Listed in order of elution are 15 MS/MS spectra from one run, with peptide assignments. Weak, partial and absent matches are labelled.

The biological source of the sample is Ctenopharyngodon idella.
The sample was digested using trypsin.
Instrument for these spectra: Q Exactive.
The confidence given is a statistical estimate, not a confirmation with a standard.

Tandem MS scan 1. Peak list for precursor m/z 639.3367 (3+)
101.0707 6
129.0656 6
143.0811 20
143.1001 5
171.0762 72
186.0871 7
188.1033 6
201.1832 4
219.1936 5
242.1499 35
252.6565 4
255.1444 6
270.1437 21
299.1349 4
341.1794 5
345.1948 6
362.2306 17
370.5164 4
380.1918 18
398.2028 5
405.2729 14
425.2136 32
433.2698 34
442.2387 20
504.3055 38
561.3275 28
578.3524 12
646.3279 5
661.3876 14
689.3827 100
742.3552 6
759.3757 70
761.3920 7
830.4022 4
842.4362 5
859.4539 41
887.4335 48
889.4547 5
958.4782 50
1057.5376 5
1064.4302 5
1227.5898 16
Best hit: [iTRAQ8plex]-GAAGQP[Oxidation]GVAGAP[Oxidation]GFP[Oxidation]GPR
P(correct): 0.75
Not ruled out: none of these (0.25)
Neutral mass: 1914.988 Da
What each peak is:
101.0707	imm. Q
129.0656	int AG
143.0811	int AA
171.0762	int P[Oxidation]G
186.0871	int GQ
255.1444	y2-NH3
270.1437	int P[Oxidation]GV
299.1349	int GQP[Oxidation]
341.1794	int P[Oxidation]GVA
362.2306	b1
380.1918	y7^2
398.2028	int QP[Oxidation]GV
405.2729	a2
425.2136	y4-NH3
433.2698	b2
442.2387	y4
504.3055	b3
561.3275	b4
646.3279	y6
661.3876	a5
689.3827	b5
759.3757	y7
859.4539	b7
887.4335	y9
958.4782	y10
1057.5376	y11

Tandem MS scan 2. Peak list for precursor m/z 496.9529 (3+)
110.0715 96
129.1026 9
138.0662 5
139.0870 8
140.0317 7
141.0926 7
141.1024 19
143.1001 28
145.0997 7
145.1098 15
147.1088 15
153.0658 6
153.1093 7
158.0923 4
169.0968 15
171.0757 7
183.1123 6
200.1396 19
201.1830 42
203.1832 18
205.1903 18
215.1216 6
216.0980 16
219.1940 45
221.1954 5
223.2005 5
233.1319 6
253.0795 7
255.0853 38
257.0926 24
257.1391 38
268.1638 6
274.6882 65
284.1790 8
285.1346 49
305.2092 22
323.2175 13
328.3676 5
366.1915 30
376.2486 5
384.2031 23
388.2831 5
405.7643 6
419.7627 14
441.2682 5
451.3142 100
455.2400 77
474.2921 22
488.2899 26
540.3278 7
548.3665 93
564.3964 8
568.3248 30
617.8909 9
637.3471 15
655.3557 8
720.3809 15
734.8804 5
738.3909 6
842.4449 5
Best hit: HFVALSTNAPK[iTRAQ8plex]
P(correct): 0.99
Not ruled out: none found
Explained intensity: 56%; Protein's organism: Ctenopharyngodon idella; Neutral mass: 1487.837 Da
What each peak is:
110.0715	imm. H
141.1024	int AP-CO
169.0968	int AP
216.0980	int TN
257.1391	a2
274.6882	y2^2
285.1346	b2
366.1915	b3-H2O
384.2031	b3
451.3142	y1
455.2400	b4
540.3278	a5
548.3665	y2
568.3248	b5
637.3471	b6-H2O
655.3557	b6
738.3909	b7-H2O

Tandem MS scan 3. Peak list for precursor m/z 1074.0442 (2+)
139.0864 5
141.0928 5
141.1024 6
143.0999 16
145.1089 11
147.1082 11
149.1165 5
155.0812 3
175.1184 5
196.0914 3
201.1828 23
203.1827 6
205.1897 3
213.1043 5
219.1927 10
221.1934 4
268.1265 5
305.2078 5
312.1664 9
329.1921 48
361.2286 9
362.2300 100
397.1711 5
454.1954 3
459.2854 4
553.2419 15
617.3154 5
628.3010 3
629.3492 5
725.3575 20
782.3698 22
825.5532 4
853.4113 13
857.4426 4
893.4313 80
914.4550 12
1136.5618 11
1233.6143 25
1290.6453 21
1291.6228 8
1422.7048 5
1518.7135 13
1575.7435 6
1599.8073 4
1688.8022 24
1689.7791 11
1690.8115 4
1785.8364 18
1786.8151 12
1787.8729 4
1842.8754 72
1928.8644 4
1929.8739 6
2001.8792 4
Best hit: [iTRAQ8plex]-GPP[Oxidation]GPMGPP[Oxidation]GLAGPP[Oxidation]GEPGR
P(correct): 0.75
Not ruled out: none of these (0.25)
Neutral mass: 2146.074 Da
What each peak is:
155.0812	int GP
175.1184	y1
268.1265	int PP[Oxidation]G
312.1664	y3-NH3
329.1921	y3
362.2300	b1
397.1711	int PP[Oxidation]GE
459.2854	b2
553.2419	int PP[Oxidation]GPMG
617.3154	y13^2
628.3010	y6
629.3492	b4
725.3575	y7
782.3698	y8
853.4113	y9
857.4426	b6
893.4313	y19^2
914.4550	b7
1136.5618	y12
1233.6143	y13
1290.6453	y14
1422.7048	b13
1518.7135	y16
1575.7435	y17
1688.8022	y18
1785.8364	y19

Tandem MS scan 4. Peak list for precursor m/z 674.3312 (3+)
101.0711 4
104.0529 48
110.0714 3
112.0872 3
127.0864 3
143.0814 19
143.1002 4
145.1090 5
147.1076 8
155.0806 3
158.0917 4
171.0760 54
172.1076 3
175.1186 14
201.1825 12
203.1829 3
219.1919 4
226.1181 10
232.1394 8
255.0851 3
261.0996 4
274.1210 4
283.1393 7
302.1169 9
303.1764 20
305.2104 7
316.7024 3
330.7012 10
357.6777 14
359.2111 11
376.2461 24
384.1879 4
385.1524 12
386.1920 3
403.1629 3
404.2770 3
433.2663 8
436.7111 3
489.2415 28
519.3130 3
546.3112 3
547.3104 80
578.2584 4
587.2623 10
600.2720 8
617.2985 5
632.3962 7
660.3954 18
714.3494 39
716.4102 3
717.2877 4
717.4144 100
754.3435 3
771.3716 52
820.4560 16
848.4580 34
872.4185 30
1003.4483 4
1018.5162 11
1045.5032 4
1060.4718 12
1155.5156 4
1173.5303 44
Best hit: [iTRAQ8plex]-AGNIGMP[Oxidation]GMTGPQGEAGR
P(correct): 0.99
Not ruled out: none found
Explained intensity: 88%; Protein's organism: Ctenopharyngodon idella; Neutral mass: 2019.972 Da
What each peak is:
101.0711	imm. Q
104.0529	imm. M
112.0872	imm. R-NH3
127.0864	int GP-CO
143.0814	int P[Oxidation]G-CO
155.0806	int GP
158.0917	y1-NH3
171.0760	int P[Oxidation]G
175.1186	y1
226.1181	int PQ
232.1394	y2
283.1393	int GPQ
302.1169	int GMP[Oxidation]
303.1764	y3
305.2104	whole tag
357.6777	y7^2
376.2461	b1
384.1879	int TGPQ
386.1920	y8^2
403.1629	int P[Oxidation]GMT
433.2663	b2
436.7111	y9^2
489.2415	y5
519.3130	a3
547.3104	b3
578.2584	y12-H2O^2
587.2623	y12^2
600.2720	y6-NH3
617.2985	y6
632.3962	a4
660.3954	b4
714.3494	y7
717.4144	b5
754.3435	y8-NH3
771.3716	y8
820.4560	a6
848.4580	b6
872.4185	y9
1003.4483	y10
1018.5162	b8
1060.4718	y11
1155.5156	y12-H2O
1173.5303	y12

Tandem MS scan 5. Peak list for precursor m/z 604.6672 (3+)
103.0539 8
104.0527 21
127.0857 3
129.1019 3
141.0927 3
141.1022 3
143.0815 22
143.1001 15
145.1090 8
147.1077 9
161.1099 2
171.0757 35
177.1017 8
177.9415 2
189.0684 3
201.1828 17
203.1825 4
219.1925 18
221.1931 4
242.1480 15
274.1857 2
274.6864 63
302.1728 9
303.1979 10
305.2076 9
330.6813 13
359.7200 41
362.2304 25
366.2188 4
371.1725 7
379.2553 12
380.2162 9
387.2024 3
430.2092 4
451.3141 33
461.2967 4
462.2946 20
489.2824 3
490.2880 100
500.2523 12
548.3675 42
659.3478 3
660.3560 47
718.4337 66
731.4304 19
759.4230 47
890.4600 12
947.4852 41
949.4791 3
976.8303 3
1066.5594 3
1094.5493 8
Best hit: [iTRAQ8plex]-GQP[Oxidation]GVMGFP[Oxidation]GPK[iTRAQ8plex]
P(correct): 0.75
Not ruled out: none of these (0.25)
Neutral mass: 1810.980 Da
What each peak is:
104.0527	imm. M
143.0815	int P[Oxidation]G-CO
171.0757	int P[Oxidation]G
189.0684	int MG
274.6864	y2^2
303.1979	y3^2
305.2076	whole tag
359.7200	y4^2
362.2304	b1
451.3141	y1
462.2946	a2
490.2880	b2
548.3675	y2
660.3560	b4
718.4337	y4
731.4304	a5
759.4230	b5
890.4600	b6
947.4852	b7
1066.5594	a8
1094.5493	b8

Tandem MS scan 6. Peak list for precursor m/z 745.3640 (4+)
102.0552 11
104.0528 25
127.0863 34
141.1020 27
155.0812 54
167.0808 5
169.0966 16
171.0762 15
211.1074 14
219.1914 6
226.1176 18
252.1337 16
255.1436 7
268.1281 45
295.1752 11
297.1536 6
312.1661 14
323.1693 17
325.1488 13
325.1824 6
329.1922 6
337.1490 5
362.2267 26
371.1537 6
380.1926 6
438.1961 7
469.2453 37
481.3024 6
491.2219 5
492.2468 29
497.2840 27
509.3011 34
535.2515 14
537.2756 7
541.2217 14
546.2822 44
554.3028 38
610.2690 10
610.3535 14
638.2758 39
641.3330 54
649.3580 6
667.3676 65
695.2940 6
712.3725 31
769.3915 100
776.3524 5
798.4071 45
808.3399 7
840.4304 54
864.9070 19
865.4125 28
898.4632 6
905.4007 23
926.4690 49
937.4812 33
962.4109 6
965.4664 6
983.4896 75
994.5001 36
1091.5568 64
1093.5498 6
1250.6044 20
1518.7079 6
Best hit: [iTRAQ8plex]-GFTGMQGPP[Oxidation]GPP[Oxidation]GPSGEPGPAGASGPAGPR
P(correct): 0.60
Not ruled out: none of these (0.40)
Neutral mass: 2977.427 Da
What each peak is:
102.0552	imm. E
104.0528	imm. M
127.0863	int GP-CO
141.1020	int PA-CO
155.0812	int GP
169.0966	int PA
171.0762	int P[Oxidation]G
211.1074	int PP[Oxidation]
226.1176	int GPA
252.1337	int PGP
255.1436	y2-NH3
268.1281	int GPP[Oxidation]
297.1536	int PAGA
312.1661	y3-NH3
323.1693	int PGPA
325.1488	int GPP[Oxidation]G
329.1922	y3
371.1537	int PSGE
380.1926	int PGPAG
438.1961	int P[Oxidation]GPP[Oxidation]G
469.2453	y11^2
481.3024	a2
497.2840	y5
509.3011	b2
535.2515	int PP[Oxidation]GPP[Oxidation]G
537.2756	y6-NH3
541.2217	int P[Oxidation]GPSGE
546.2822	y13^2
554.3028	y6
610.3535	b3
641.3330	y7
649.3580	b4-H2O
667.3676	b4
712.3725	y8
769.3915	y9
798.4071	b5
840.4304	y10
864.9070	y20^2
865.4125	y20^2 13C
926.4690	b6
937.4812	y11
983.4896	b7
994.5001	y12
1091.5568	y13
1250.6044	b10

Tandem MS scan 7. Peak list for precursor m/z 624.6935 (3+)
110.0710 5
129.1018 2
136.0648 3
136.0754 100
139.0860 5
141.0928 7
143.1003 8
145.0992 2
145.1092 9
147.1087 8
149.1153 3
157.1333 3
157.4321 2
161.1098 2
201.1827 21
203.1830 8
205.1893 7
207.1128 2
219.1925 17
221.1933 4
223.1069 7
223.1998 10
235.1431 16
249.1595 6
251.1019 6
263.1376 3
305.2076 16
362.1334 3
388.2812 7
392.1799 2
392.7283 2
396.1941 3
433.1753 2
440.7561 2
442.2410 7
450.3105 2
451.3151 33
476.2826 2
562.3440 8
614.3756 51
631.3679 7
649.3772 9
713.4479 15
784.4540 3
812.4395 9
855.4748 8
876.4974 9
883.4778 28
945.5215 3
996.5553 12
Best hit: K[iTRAQ8plex]ESYAIYVYK[iTRAQ8plex]
P(correct): 0.90
Not ruled out: [iTRAQ8plex]-KESYAIYVYK[iTRAQ8plex] (0.05)
Explained intensity: 68%; Protein's organism: Ctenopharyngodon idella; Neutral mass: 1871.059 Da
What each peak is for the first candidate:
136.0754	imm. Y
223.1069	int SY-CO
235.1431	int YV-CO
251.1019	int SY
263.1376	int YV
305.2076	whole tag
442.2410	b5^2
451.3151	y1
562.3440	b2
614.3756	y2
631.3679	b3-H2O
649.3772	b3
713.4479	y3
812.4395	b4
855.4748	a5
876.4974	y4
883.4778	b5
996.5553	b6

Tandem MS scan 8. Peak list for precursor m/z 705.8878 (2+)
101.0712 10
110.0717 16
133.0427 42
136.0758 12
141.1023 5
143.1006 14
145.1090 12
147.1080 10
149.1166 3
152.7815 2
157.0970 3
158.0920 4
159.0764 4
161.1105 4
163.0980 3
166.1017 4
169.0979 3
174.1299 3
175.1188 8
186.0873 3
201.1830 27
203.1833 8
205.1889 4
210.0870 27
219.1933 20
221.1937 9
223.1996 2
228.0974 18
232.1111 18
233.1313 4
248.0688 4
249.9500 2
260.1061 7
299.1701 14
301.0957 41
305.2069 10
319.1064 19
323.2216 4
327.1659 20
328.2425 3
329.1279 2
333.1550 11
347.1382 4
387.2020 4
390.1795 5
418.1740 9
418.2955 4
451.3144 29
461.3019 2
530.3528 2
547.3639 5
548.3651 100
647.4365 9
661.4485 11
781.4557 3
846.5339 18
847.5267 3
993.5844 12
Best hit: ASC[Carbamidomethyl]VFGQLPK[iTRAQ8plex]
P(correct): 0.99
Not ruled out: none found
Explained intensity: 50%; Protein's organism: Ctenopharyngodon idella; Neutral mass: 1409.761 Da
What each peak is:
101.0712	imm. Q
133.0427	imm. C(cam)
159.0764	b2
299.1701	int GQL
301.0957	b3-H2O
319.1064	b3
329.1279	int SC[Carbamidomethyl]V-H2O
333.1550	int FGQ
347.1382	int SC[Carbamidomethyl]V
390.1795	a4
418.1740	b4
451.3144	y1
548.3651	y2
661.4485	y3
846.5339	y5
993.5844	y6

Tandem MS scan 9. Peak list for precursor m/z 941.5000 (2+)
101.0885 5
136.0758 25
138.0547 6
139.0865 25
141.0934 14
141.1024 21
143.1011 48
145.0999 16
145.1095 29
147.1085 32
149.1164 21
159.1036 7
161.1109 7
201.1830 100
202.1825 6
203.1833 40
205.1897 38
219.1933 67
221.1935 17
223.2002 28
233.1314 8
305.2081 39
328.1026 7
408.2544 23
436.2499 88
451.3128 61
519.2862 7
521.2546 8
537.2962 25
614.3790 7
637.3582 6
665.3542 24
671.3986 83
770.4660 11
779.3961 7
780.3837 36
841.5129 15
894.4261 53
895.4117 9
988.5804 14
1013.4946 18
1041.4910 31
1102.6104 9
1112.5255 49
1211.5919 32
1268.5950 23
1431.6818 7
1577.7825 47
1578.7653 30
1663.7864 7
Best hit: [iTRAQ8plex]-MTQN[Deamidated]NFAVGYK[iTRAQ8plex]
P(correct): 0.95
Not ruled out: none found
Explained intensity: 50%; Protein's organism: Ctenopharyngodon idella; Neutral mass: 1880.985 Da
What each peak is:
136.0758	imm. Y
305.2081	whole tag
408.2544	a1
436.2499	b1
451.3128	y1
519.2862	b2-H2O
537.2962	b2
614.3790	y2
637.3582	a3
665.3542	b3
671.3986	y3
770.4660	y4
780.3837	b4
841.5129	y5
894.4261	b5
988.5804	y6
1013.4946	a6
1041.4910	b6
1102.6104	y7
1112.5255	b7
1211.5919	b8
1431.6818	b10

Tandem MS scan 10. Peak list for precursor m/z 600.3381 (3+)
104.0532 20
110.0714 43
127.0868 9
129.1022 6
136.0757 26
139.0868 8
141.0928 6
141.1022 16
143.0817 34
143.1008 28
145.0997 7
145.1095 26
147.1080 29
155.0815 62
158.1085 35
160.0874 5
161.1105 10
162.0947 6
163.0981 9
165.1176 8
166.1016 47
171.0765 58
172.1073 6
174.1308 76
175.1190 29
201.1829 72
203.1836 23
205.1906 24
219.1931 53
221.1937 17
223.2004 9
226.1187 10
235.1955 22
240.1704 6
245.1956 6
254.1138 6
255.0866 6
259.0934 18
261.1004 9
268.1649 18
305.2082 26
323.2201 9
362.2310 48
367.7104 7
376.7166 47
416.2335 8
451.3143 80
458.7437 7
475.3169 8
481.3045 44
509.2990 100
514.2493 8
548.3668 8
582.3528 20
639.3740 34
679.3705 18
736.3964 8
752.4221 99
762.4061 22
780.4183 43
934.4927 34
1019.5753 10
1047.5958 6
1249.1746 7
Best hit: [iTRAQ8plex]-GFP[Oxidation]GTPGLP[Oxidation]GMK[iTRAQ8plex]
P(correct): 0.75
Not ruled out: none of these (0.25)
Neutral mass: 1797.992 Da
What each peak is:
104.0532	imm. M
268.1649	int PGL
305.2082	whole tag
362.2310	b1
376.7166	y4^2
451.3143	y1
481.3045	a2
509.2990	b2
582.3528	y2
639.3740	y3
679.3705	b4
752.4221	y4
762.4061	b5-H2O
780.4183	b5
934.4927	b7
1019.5753	y7

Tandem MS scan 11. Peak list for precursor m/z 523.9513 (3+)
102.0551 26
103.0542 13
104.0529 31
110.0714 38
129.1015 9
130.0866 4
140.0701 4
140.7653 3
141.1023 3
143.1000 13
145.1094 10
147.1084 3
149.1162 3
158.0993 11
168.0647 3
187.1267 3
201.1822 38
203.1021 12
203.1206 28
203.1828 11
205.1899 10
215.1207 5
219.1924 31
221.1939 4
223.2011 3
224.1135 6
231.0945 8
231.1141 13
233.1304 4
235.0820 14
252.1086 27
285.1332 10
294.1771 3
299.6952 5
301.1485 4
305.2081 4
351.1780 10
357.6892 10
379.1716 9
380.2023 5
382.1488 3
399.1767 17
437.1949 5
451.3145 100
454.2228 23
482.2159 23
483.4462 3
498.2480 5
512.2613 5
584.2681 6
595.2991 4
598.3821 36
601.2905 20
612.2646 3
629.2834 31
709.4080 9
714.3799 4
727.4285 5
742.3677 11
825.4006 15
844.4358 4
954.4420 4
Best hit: MVNHFITEFK[iTRAQ8plex]
P(correct): 0.99
Not ruled out: none found
Explained intensity: 65%; Neutral mass: 1568.832 Da
What each peak is:
102.0551	imm. E
104.0529	imm. M
110.0714	imm. H
203.1021	int TE-CO
203.1206	a2
224.1135	int NH-CO
231.0945	int TE
231.1141	b2
252.1086	int NH
285.1332	int HF
299.6952	y2^2
351.1780	int VNH
399.1767	int NHF
451.3145	y1
454.2228	a4
482.2159	b4
512.2613	int NHFI
598.3821	y2
601.2905	a5
612.2646	b5-NH3
629.2834	b5
709.4080	y3-H2O
727.4285	y3
742.3677	b6
825.4006	b7-H2O
954.4420	b8-H2O

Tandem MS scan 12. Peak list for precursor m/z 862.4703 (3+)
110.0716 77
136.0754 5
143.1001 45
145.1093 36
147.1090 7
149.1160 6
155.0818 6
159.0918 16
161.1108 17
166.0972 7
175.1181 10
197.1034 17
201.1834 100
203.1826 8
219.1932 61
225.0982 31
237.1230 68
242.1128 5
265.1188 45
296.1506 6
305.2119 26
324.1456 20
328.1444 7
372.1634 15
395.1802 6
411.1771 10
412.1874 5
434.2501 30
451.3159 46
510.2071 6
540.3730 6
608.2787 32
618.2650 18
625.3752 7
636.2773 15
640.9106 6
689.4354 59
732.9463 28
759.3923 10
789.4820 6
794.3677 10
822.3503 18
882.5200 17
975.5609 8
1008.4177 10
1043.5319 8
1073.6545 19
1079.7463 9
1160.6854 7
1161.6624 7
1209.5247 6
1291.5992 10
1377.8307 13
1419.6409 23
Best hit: TYFSHWADLSPGSGPVK[iTRAQ8plex]K[iTRAQ8plex]
P(correct): 0.99
Not ruled out: none found
Explained intensity: 59%; Protein's organism: Ctenopharyngodon idella; Neutral mass: 2584.389 Da
What each peak is:
110.0716	imm. H
136.0754	imm. Y
155.0818	int PG
159.0918	imm. W
197.1034	int SH-CO
225.0982	int SH
237.1230	a2
242.1128	int SPG
265.1188	b2
296.1506	int HW-CO
305.2119	whole tag
324.1456	int HW
372.1634	int FSH
395.1802	int HWA
411.1771	int SHW
412.1874	b3
451.3159	y1
510.2071	int HWAD
540.3730	y4^2
608.2787	a5
618.2650	b5-H2O
636.2773	b5
640.9106	y7^2
689.4354	y8^2
732.9463	y9^2
789.4820	y10^2
822.3503	b6
882.5200	y12^2
975.5609	y13^2
1008.4177	b8
1079.7463	y4

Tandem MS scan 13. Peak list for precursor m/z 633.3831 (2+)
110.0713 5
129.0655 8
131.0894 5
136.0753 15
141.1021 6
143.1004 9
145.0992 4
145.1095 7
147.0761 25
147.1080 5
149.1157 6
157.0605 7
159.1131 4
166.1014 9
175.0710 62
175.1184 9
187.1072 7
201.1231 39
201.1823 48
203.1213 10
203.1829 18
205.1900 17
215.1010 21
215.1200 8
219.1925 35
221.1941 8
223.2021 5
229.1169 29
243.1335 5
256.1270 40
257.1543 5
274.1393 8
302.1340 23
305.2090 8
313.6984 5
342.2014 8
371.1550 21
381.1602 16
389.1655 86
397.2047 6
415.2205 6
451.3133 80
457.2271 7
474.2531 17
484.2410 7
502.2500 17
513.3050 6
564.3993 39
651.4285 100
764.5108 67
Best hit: SSVDILSLK[iTRAQ8plex]
P(correct): 0.99
Not ruled out: none found
Explained intensity: 71%; Protein's organism: Ctenopharyngodon idella; Neutral mass: 1264.752 Da
What each peak is:
147.0761	a2
157.0605	b2-H2O
159.1131	int SV-CO
175.0710	b2
187.1072	int SV
201.1231	int LS
215.1010	int VD
229.1169	int DI
256.1270	b3-H2O
274.1393	b3
302.1340	int SVD
305.2090	whole tag
342.2014	int DIL
371.1550	b4-H2O
389.1655	b4
415.2205	int SVDI
451.3133	y1
474.2531	a5
484.2410	b5-H2O
502.2500	b5
564.3993	y2
651.4285	y3
764.5108	y4

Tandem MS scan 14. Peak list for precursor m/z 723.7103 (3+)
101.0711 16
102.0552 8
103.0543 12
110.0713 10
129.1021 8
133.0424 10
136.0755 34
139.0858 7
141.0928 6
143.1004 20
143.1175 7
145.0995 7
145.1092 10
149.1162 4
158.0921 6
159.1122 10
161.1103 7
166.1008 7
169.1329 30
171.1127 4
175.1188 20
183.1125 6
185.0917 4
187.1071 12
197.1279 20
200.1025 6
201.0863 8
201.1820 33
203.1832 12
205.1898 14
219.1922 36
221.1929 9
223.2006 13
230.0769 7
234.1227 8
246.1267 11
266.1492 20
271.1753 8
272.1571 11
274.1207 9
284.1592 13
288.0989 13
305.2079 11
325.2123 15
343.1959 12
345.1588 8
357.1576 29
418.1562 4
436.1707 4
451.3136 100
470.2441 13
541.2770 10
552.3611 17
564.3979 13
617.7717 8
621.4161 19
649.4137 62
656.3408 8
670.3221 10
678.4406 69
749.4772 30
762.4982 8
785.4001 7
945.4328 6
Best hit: VSPVC[Carbamidomethyl]LAETSDNFAGGLK[iTRAQ8plex]
P(correct): 0.90
Not ruled out: none found
Explained intensity: 39%; Protein's organism: Ctenopharyngodon idella; Neutral mass: 2168.109 Da
What each peak is:
102.0552	imm. E
133.0424	imm. C(cam)
159.1122	a2
187.1071	b2
266.1492	b3-H2O
284.1592	b3
305.2079	whole tag
345.1588	int C[Carbamidomethyl]LA
357.1576	int PVC[Carbamidomethyl]
418.1562	int TSDN
451.3136	y1
541.2770	int PVC[Carbamidomethyl]LA
564.3979	y2
621.4161	y3
656.3408	b6
670.3221	int PVC[Carbamidomethyl]LAE
678.4406	y4
749.4772	y5

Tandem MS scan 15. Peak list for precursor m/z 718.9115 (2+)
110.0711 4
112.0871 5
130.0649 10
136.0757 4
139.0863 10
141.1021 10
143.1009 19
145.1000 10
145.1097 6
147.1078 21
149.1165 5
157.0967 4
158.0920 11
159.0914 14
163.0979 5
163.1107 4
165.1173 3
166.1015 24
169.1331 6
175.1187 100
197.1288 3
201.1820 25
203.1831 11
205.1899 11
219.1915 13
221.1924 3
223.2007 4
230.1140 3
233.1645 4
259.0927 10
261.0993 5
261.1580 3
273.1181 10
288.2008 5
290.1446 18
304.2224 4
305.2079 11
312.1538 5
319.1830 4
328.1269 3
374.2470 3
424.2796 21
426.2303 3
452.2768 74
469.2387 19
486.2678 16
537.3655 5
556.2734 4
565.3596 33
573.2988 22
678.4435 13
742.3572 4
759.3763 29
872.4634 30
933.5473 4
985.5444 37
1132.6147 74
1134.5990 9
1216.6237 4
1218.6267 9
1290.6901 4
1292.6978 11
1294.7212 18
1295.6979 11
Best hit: [iTRAQ8plex]-FIIWSPVN[Deamidated]R
P(correct): 0.99
Not ruled out: none found
Explained intensity: 54%; Neutral mass: 1435.808 Da
What each peak is:
112.0871	imm. R-NH3
158.0920	y1-NH3
159.0914	imm. W
169.1331	int PV-CO
175.1187	y1
197.1288	int PV
273.1181	y2-NH3
290.1446	y2
312.1538	int PVN[Deamidated]
424.2796	a1
452.2768	b1
469.2387	y4-NH3
486.2678	y4
537.3655	a2
556.2734	y5-NH3
565.3596	b2
573.2988	y5
678.4435	b3
742.3572	y6-NH3
759.3763	y6
872.4634	y7
933.5473	b5-H2O
985.5444	y8